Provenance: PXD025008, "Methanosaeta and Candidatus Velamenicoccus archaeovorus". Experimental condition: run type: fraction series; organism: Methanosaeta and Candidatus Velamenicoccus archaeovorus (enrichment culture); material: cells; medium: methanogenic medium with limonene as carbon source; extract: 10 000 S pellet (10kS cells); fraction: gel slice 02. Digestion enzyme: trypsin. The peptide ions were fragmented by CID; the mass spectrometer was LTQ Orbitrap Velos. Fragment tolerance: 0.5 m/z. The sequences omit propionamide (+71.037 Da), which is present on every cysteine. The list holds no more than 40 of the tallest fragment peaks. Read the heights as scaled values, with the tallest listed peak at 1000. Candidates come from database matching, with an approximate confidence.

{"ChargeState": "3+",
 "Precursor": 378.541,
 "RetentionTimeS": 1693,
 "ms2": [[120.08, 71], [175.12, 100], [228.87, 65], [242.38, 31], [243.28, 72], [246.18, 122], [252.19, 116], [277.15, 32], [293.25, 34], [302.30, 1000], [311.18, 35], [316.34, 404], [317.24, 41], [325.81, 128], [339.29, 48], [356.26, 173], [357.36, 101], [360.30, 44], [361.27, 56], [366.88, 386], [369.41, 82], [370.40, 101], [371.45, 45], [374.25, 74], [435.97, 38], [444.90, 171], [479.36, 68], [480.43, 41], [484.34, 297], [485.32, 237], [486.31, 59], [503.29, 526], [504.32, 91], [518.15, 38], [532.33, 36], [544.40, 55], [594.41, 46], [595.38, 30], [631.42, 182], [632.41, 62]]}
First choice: VRDLFEQAR (confidence 99%)
Modified residues: none
Theoretical neutral mass: 1132.5989 Da
Backbone bonds with an ion: 5 of 8
Measured neutral mass: 1132.601 Da
Residues whose order the peaks leave open: V1-L4
Assignments:
175.12 y1
246.18 y2
374.25 y3
503.29 y4
252.19 y4^2
325.81 y5^2
484.34 b4
631.42 b5
316.34 b5^2
444.90 b7^2
356.26 y3-18
120.08 imm(F)
504.32 y4+i
632.41 b5+i